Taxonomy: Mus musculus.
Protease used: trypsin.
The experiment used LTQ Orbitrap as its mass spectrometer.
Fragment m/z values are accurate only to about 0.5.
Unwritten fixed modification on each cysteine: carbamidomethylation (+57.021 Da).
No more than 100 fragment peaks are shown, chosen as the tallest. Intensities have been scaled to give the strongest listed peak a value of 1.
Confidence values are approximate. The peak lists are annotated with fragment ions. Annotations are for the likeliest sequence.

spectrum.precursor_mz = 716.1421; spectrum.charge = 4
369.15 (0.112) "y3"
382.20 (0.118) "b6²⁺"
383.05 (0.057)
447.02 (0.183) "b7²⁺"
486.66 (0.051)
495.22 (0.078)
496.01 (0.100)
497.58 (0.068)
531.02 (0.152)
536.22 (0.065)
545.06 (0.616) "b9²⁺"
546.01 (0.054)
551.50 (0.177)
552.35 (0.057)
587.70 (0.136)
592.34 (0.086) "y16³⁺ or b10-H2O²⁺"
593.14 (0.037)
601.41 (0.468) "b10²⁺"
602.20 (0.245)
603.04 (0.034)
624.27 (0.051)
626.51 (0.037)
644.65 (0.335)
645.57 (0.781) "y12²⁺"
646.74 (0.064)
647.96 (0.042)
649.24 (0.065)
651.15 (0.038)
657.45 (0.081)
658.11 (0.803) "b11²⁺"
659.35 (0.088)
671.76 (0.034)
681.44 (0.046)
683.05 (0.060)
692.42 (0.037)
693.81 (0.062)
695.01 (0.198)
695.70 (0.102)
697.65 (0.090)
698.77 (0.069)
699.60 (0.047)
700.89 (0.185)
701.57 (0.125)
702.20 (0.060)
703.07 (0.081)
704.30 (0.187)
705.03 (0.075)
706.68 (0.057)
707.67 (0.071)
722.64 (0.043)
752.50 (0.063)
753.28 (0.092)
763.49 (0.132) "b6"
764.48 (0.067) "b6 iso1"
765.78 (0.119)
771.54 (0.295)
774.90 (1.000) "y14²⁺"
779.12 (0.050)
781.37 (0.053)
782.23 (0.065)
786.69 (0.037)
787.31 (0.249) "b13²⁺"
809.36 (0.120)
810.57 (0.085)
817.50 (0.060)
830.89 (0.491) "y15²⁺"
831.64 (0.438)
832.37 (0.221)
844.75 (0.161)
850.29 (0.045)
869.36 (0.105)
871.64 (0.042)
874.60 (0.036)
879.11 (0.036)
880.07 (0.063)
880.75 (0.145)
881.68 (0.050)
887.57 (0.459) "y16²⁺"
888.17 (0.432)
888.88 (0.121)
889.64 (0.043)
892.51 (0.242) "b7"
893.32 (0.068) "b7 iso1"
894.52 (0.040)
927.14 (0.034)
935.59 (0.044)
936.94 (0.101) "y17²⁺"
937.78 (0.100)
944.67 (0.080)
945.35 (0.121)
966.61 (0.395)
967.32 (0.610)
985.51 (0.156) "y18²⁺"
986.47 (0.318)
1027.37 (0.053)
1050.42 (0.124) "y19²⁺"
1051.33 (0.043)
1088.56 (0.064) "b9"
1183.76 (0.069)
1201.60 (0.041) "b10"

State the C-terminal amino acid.
Arginine, symbol R.

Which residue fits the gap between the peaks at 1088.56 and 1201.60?
The spacing comes out at 113.04. That corresponds to leucine or isoleucine (L/I), residue mass 113.08.

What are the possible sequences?
AWRHPDEPVLLEEPVVLALAEKHGR (very strong)

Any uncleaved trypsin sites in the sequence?
2 missed, following R3 and K22.

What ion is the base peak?
m/z 774.90 is identified as y14²⁺, representing the last 14 residues (EEPVVLALAEKHGR), charge 2+.